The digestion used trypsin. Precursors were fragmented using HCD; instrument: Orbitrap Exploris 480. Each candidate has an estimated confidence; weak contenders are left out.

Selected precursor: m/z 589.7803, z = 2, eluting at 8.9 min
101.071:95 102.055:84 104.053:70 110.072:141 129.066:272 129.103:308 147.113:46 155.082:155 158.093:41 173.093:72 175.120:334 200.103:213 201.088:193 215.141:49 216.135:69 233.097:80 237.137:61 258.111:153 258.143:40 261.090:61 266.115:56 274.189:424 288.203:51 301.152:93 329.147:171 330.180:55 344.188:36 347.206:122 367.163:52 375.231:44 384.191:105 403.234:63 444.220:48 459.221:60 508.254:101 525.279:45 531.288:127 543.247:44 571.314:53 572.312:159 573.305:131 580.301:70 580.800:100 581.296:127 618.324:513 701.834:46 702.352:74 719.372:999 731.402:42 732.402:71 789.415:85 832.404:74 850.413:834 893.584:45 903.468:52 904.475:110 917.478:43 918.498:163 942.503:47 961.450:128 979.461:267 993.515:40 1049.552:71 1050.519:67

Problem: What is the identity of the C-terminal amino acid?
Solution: Residue: arginine (R).

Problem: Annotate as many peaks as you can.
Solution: y1 = 175.120; y2 = 274.189; y3 = 403.234; y4 = 531.288; y5 = 618.324; y6 = 719.372; y7 = 850.413; y8 = 979.461; b2 = 129.066; b3 = 200.103; b4 = 329.147; y1-NH3 = 158.093; y5-NH3²⁺ = 301.152; y6-NH3 = 702.352; y7-H2O = 832.404; y8-H2O = 961.450; a2 = 101.071; internal AE-CO = 173.093; internal AE = 201.088; internal MT = 233.097; internal QE = 258.111; internal EM = 261.090; E immonium = 102.055; M immonium = 104.053

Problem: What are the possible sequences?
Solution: {"AGAEMTSQEVR": "99%"}

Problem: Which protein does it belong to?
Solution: Adenylyl-sulfate reductase (DEACI_0465, A0A8S0XAH9), residues 233 to 243.

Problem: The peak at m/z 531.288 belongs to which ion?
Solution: m/z 531.288 is due to y4, that is, the last 4 residues (QEVR), charge 1+.

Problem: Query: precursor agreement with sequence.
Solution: A theoretical m/z of 589.7771 puts the error at +5.4 ppm.